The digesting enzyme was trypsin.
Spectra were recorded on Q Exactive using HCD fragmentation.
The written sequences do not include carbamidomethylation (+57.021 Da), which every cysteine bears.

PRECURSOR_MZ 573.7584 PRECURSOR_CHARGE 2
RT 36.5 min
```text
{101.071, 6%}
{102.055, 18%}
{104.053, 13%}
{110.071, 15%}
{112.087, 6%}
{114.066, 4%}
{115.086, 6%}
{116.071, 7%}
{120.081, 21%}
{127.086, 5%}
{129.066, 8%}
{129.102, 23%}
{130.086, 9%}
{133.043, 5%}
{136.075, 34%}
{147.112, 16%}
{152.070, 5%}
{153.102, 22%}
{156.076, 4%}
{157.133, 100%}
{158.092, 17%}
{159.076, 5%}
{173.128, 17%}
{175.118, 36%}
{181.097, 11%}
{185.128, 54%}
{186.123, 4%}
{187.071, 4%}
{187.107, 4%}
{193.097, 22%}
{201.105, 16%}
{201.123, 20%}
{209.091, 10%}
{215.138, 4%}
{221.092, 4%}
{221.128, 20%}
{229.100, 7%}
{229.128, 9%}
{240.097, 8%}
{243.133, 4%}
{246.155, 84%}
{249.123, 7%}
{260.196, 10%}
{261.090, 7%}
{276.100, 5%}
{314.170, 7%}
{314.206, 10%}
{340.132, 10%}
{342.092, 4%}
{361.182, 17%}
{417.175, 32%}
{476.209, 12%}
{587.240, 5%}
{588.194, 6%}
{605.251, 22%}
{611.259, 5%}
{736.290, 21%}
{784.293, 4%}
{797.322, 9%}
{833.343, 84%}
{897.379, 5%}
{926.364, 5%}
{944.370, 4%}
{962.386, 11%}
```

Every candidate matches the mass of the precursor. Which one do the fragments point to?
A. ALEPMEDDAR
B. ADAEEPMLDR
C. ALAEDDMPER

A
Compare the matched b and y ions: 11 for A, 2 for B and 3 for C.

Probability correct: 99%
Labelled peaks: 102.055 imm E, 104.053 imm M, 112.087 imm R-NH3, 157.133 a(2), 158.092 y(1)-NH3, 159.076 internal DA-CO, 175.118 y(1), 185.128 b(2), 187.071 internal DA, 201.105 internal PM-CO, 215.138 internal LE-CO, 229.100 internal PM, 229.128 y(2)-NH3, 243.133 internal LE, 246.155 y(2), 261.090 internal ME, 314.170 b(3), 361.182 y(3), 417.175 y(7)^2, 476.209 y(4), 587.240 y(5)-H2O, 588.194 internal PMEDD, 605.251 y(5), 736.290 y(6), 833.343 y(7), 944.370 y(8)-H2O, 962.386 y(8)